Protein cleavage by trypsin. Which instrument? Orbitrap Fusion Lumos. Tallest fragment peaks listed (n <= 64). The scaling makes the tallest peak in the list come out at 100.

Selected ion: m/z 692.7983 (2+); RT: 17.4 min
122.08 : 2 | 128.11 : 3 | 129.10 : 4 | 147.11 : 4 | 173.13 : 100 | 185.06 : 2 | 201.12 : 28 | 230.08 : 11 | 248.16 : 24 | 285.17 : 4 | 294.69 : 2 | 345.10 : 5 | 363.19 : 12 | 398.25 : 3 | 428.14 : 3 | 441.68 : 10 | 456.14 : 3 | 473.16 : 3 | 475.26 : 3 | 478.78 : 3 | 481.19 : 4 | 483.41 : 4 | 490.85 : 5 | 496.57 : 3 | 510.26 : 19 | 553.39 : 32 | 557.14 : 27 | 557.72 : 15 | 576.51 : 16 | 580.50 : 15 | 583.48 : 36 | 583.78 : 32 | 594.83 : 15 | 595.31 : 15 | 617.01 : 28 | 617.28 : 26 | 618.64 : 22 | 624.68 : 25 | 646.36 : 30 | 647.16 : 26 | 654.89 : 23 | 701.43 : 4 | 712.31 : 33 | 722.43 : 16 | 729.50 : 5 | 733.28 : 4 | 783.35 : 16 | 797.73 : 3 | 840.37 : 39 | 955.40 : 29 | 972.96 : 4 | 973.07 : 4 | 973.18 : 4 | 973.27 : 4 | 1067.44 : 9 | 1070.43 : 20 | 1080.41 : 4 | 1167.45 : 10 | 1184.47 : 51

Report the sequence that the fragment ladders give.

A precursor at m/z 692.7983 with charge 2+ means a neutral mass of 1383.582 Da.

We read the y series from the C-terminus, starting from water plus a proton (19.018):
y1 147.11: +128.09 = K
y2 248.16: +101.05 = T
y3 363.19: +115.03 = D
y4 510.26: +147.07 = F
y6 712.31: +202.05 = possibly D + S (order not shown)
y7 783.35: +71.04 = A
y8 840.37: +57.02 = G
y9 955.40: +115.03 = D
y10 1070.43: +115.03 = D
y11 1184.47: +114.04 = N
MH+ - last y ion: 200.12 = possibly L/I + S, or T + V (order not shown)

Reading, N- to C-terminus: <gap 200.12>NDDGA<gap 202.05>FDTK (unresolved stretches are given as masses).

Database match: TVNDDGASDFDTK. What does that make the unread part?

200.12: TV, 200.116 by calculation
202.05: SD, 202.059 by calculation
The whole peptide comes to 1383.579 Da, against 1383.582 measured.

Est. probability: 0.99
Assigned peaks: 129.10 [y1-H2O], 147.11 [y1], 173.13 [a2], 201.12 [b2], 230.08 [internal ND], 248.16 [y2], 345.10 [internal NDD], 363.19 [y3], 510.26 [y4], 712.31 [y6], 783.35 [y7], 840.37 [y8], 955.40 [y9], 1070.43 [y10], 1167.45 [y11-NH3], 1184.47 [y11]